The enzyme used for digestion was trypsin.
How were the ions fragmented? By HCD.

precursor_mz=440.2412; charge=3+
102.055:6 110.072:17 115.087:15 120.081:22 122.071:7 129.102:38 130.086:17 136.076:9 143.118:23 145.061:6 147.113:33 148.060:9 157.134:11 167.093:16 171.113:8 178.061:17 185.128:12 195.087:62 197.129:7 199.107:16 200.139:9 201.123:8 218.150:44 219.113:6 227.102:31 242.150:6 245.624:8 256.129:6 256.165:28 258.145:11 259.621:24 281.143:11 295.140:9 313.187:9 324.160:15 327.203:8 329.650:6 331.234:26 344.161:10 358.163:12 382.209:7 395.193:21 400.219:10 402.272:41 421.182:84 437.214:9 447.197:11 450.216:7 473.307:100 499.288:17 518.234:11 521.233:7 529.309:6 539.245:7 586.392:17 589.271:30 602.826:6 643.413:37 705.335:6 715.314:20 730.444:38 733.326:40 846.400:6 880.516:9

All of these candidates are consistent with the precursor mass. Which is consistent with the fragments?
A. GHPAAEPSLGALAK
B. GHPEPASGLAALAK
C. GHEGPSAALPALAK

Choice B (GHPEPASGLAALAK).

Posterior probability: 99%
Fragment ions:
102.055	E immonium
110.072	H immonium
129.102	y1-H2O
130.086	y1-NH3
143.118	internal GL-CO
145.061	internal SG
147.113	y1
157.134	internal LA-CO
167.093	a2
171.113	internal GL
185.128	internal LA
195.087	b2
199.107	internal PE-CO
200.139	y2-H2O
201.123	y2-NH3
218.150	y2
227.102	internal PE
242.150	internal GLA
256.129	internal PAS
256.165	internal LAA
258.145	internal SGL
259.621	b5++
295.140	b6++
313.187	internal GLAA
327.203	internal AALA
329.650	b7-H2O++
331.234	y3
358.163	b8-H2O++
395.193	internal PEPA
402.272	y4
421.182	b4
473.307	y5
518.234	b5
539.245	internal PEPASG
586.392	y6
589.271	b6
643.413	y7
705.335	a8
715.314	b8-H2O
730.444	y8
733.326	b8
880.516	y10-H2O